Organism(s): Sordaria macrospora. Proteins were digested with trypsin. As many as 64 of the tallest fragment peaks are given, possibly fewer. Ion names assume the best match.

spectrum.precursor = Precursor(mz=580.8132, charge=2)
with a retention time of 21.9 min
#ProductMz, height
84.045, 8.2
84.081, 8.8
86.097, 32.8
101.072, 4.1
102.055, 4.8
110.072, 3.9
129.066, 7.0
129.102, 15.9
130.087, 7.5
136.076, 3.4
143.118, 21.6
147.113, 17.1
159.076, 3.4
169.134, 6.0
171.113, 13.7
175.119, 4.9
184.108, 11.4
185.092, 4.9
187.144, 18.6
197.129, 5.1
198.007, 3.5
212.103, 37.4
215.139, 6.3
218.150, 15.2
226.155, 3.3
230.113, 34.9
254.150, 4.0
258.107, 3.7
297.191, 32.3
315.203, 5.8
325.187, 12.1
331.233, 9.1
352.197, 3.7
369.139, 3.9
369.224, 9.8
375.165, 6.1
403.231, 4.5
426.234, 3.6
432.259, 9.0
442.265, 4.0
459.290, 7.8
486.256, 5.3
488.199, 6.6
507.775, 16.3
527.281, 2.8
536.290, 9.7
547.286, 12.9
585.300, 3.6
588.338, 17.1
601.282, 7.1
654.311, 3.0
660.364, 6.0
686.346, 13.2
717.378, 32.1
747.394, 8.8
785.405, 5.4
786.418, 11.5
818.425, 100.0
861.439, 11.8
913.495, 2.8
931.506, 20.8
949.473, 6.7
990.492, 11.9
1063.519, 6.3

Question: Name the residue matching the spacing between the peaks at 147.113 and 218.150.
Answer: gap=71.037; residue=alanine (A); residue mass=71.037

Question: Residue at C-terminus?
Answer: Residue: lysine (K).

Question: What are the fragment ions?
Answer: 147.113 -> y1; 218.150 -> y2; 331.233 -> y3; 459.290 -> y4; 588.338 -> y5; 717.378 -> y6; 818.425 -> y7; 931.506 -> y8; 129.066 -> b2; 230.113 -> b3; 129.102 -> y1-18; 130.087 -> y1-17; 442.265 -> y4-17; 913.495 -> y8-18; 507.775 -> y9-18^2+; 536.290 -> y10-18^2+; 212.103 -> b3-18; 325.187 -> b4-18; 426.234 -> b5-18; 101.072 -> a2; 159.076 -> internal GT; 187.144 -> internal TL-28; 197.129 -> internal TL-18; 215.139 -> internal TL; 258.107 -> internal EQ; 488.199 -> internal TEEQ; 84.045 -> imm E-18; 84.081 -> imm K-17; 86.097 -> imm L/I; 102.055 -> imm E

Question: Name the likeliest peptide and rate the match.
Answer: AGTLTEEQLAK
Conf.: 0.99

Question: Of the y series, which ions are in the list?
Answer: y1, y2, y3, y4, y5, y6, y7 and y8.

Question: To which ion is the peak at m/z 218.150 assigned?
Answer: That's y2 at m/z 218.150, in other words the last 2 residues (AK), charge 1+.